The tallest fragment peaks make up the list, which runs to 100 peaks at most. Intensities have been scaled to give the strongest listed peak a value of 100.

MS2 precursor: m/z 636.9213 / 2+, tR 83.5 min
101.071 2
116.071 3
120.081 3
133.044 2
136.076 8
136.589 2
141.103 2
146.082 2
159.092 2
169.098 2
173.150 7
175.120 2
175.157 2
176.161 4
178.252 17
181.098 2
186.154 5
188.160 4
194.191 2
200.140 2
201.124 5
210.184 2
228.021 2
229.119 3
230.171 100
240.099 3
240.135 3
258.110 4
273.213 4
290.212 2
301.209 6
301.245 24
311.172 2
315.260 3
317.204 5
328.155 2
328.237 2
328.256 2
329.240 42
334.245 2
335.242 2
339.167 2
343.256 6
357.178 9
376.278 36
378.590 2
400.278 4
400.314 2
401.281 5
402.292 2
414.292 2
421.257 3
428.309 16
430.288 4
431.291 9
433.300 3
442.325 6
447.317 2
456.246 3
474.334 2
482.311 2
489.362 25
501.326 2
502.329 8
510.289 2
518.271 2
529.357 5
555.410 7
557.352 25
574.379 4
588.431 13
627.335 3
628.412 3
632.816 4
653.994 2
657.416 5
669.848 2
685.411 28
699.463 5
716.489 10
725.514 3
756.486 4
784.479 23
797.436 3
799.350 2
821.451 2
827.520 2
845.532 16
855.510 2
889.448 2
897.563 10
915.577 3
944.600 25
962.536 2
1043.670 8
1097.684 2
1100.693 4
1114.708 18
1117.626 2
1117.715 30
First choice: (+229.16)-VVEQVLK(+229.16)
Match probability: 0.99
Runners-up: n/a
Mods: a TMT 6/10/11-plex tag on the N-terminus and a TMT 6/10/11-plex tag on K7 | Theoretical neutral mass: 1271.8219 Da | Intensity explained: 62% | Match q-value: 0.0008 | Protein match: Stage 0 sporulation protein A homolog (Dhaf_1285, B8G223) | Protein positions: 19-25 | Neutral mass: 1271.828 Da | Order not fixed by the main ion series: none
Fragment annotation:
- 230.171: intact tag
- 329.240: b1
- 376.278: y1
- 685.411: b4
- 944.600: y6
- 557.352: b3
- 489.362: y2
- 301.245: a1
- 784.479: b5
- 428.309: b2
- 845.532: y5
- 588.431: y3
- 897.563: b6
- 716.489: y4
- 357.178: int(VEQ)
- 657.416: a4
- 201.124: int(VE-CO)
- 699.463: y4-NH3
- 529.357: a3
- 756.486: a5
- 258.110: int(EQ)
- 229.119: int(VE)
- 628.412: precursor-NH3(2+)
- 240.099: int(EQ-H2O)
- 456.246: int(VEQV)
- 827.520: y5-H2O
- 400.314: a2
- 339.167: int(VEQ-H2O)
- 101.071: Q immonium

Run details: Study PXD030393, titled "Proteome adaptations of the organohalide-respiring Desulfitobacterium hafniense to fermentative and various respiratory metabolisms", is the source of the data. The biological source of the sample is Desulfitobacterium hafniense DCB-2. Recorded for this sample: strain: DCB-2; material: cells; extract: OFF-Gel peptide fraction; fraction: 06. The peptides result from digestion with trypsin. The spectra come from Orbitrap Fusion Lumos, and fragmentation was by HCD.